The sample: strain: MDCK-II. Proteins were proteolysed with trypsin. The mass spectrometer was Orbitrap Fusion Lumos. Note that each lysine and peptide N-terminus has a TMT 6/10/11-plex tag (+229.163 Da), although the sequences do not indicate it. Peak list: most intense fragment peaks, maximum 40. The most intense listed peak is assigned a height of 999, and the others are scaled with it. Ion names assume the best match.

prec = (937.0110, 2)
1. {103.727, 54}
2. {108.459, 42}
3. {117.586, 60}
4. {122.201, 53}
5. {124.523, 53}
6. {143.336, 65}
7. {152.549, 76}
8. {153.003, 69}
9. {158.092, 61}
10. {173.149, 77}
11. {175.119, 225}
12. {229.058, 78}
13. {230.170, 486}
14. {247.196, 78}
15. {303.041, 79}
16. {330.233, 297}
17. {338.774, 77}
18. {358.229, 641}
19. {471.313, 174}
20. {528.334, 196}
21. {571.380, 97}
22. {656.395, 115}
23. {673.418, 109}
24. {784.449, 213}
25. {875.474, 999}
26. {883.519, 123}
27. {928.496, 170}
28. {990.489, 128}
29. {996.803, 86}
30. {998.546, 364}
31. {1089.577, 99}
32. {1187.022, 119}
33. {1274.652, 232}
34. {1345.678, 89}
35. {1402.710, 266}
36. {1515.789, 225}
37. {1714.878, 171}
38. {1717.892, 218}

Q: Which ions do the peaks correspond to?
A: y1-NH3 158.092, y1 175.119, cleaved tag 230.170, a1 330.233, b1 358.229, b2 471.313, b3 528.334, b5 656.395, b6 784.449, y8 875.474, b7 883.519, precursor-NH3^2 928.496, y9 990.489, b8 998.546, y10 1089.577, y12 1274.652, y13 1345.678, y14 1402.710, y15 1515.789

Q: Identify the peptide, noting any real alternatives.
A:
- QLGAGQVDWGSSLGLR, near certain

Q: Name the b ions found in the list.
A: b1, b2, b3, b5, b6, b7 and b8.